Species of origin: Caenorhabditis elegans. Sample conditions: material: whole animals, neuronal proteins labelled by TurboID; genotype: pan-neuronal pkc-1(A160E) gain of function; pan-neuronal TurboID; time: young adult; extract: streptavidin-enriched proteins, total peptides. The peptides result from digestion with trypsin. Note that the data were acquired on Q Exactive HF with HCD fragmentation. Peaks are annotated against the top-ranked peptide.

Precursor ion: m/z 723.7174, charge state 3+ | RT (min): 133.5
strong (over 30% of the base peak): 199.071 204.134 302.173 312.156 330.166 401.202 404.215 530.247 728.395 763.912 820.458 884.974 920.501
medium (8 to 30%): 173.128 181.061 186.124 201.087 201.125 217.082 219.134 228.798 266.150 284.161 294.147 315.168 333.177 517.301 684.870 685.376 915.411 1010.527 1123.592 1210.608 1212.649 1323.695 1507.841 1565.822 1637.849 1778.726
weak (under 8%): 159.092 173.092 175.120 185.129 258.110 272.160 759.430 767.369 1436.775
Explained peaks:
- y2, 204.134
- y3, 333.177
- y4, 404.215
- y5, 517.301
- y7, 759.430
- y11, 1212.649
- y12++, 684.870
- y13++, 728.395
- y14++, 763.912
- y15++, 820.458
- y16++, 884.974
- y17++, 920.501
- b2, 217.082
- b3, 330.166
- b4, 401.202
- b5, 530.247
- y2-H2O, 186.124
- y3-H2O, 315.168
- b2-H2O, 199.071
- b3-H2O, 312.156
- a3, 302.173
- int. AE-CO, 173.092
- int. SL-CO, 173.128
- int. LA, 185.129
- int. AE, 201.087
- int. SL, 201.125
- int. AEG, 258.110
- int. SLA, 272.160
- y12++ M+1, 685.376
Assignment: (+42.01)-SSLAEIASRPENLELLAEGK [almost certain]
Modifications: acetylation on the N-terminus
Monoisotopic mass: 2168.1325 Da
Mass error: -1.0 ppm
Intensity explained: 84%
Bond coverage: 13 of 19
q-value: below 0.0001
Neutral mass: 2168.130 Da
Order not shown by the fragments: S1-S2, P10-L13, E14-L15, G19-K20